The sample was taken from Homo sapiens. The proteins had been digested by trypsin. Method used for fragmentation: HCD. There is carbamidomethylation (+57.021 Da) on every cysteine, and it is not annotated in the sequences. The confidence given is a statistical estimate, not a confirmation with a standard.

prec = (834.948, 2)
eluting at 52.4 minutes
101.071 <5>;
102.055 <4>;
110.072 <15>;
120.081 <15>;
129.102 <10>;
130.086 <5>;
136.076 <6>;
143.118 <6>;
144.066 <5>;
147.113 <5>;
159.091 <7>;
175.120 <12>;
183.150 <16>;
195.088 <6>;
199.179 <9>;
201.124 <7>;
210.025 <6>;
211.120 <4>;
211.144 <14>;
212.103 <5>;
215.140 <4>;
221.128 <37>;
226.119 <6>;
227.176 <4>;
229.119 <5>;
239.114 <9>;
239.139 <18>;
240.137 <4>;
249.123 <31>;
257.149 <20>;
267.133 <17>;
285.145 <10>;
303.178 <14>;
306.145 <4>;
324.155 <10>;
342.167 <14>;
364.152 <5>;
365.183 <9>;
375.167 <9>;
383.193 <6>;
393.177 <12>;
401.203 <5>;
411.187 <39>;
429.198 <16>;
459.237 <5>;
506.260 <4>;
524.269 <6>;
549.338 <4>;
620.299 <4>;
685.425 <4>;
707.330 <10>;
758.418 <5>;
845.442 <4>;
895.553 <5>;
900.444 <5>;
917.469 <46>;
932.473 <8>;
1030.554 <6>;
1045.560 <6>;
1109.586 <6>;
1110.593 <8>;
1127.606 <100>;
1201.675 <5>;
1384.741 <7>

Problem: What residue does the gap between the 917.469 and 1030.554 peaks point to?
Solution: Gap 113.085: leucine or isoleucine (L/I), residue mass 113.084.

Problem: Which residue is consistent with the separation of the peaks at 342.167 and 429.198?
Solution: It works out to 87.031, which fits serine (S) (residue mass 87.032).

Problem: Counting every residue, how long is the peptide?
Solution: Number of residues: 15.

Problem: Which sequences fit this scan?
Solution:
  (ac)-ELGSLPLPLSTSEQR (almost certain)

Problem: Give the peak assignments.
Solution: 101.07 (Imm-Q), 102.06 (Imm-E), 144.07 (a1), 175.12 (y1), 183.15 (int. LP-CO), 201.12 (int. SL), 211.14 (int. LP), 257.15 (a2), 267.13 (b2-H2O), 285.15 (b2), 303.18 (y2), 324.16 (b3-H2O), 342.17 (b3), 401.20 (a4), 411.19 (b4-H2O), 429.20 (b4), 459.24 (y8^2), 524.27 (b5-H2O), 620.30 (y5), 707.33 (y6), 900.44 (y8-NH3), 917.47 (y8), 1030.55 (y9), 1109.59 (y10-H2O), 1110.59 (y10-H2O 13C), 1127.61 (y10), 1384.74 (y13)

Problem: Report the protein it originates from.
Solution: Syntaxin-12 (STX12, Q86Y82), residues 83 to 97.

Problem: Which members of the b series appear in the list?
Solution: b2, b3 and b4.